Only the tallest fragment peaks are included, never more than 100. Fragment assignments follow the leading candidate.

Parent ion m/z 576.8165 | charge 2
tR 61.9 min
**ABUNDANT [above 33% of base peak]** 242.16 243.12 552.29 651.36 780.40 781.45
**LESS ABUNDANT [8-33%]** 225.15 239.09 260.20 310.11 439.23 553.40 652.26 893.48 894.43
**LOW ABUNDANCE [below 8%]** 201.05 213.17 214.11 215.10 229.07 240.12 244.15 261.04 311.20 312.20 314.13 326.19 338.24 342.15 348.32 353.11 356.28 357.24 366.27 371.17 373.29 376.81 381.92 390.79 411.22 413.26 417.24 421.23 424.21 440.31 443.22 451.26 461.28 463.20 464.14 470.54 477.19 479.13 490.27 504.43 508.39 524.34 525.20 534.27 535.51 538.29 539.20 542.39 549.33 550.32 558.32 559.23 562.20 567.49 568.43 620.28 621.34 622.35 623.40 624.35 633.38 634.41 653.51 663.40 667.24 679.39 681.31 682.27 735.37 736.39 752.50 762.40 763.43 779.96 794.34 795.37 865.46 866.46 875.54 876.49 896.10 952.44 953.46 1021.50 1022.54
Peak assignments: 260.20 = y2 | 373.29 = y3 | 239.09 = b2 | 310.11 = b3 | 439.23 = b4 | 552.29 = b5 | 651.36 = b6 | 780.40 = b7 | 893.48 = b8 | 1021.50 = b9 | 242.16 = y2-H2O | 356.28 = y3-NH3 | 421.23 = b4-H2O | 534.27 = b5-H2O | 633.38 = b6-H2O | 762.40 = b7-H2O | 875.54 = b8-H2O | 411.22 = a4 | 524.34 = a5 | 623.40 = a6 | 865.46 = a8 | 440.31 = b4+i | 553.40 = b5+i | 634.41 = b6-H2O+i | 652.26 = b6+i | 763.43 = b7-H2O+i | 781.45 = b7+i | 876.49 = b8-H2O+i | 894.43 = b8+i | 1022.54 = b9+i
Rank 1: THAELVELQL [99%]
Mods: none
Calculated monoisotopic mass: 1151.6186 Da
Precursor mass error: -0.2 ppm
Matched intensity: 67%
Bond coverage: 8 of 9
Precursor neutral mass: 1151.618 Da
Cleavage: one end was not made by the enzyme
Residues whose order the peaks leave open: T1-H2

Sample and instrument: The material is from Arabidopsis thaliana. The sample: genotype: DCS6 overexpression (YFP tag); treatment: immunoprecipitation bait DCS6 (YFP tag). The digestion used trypsin. How were the spectra acquired? On Orbitrap Fusion, using HCD. Expect fragment mass errors of up to 0.5 m/z.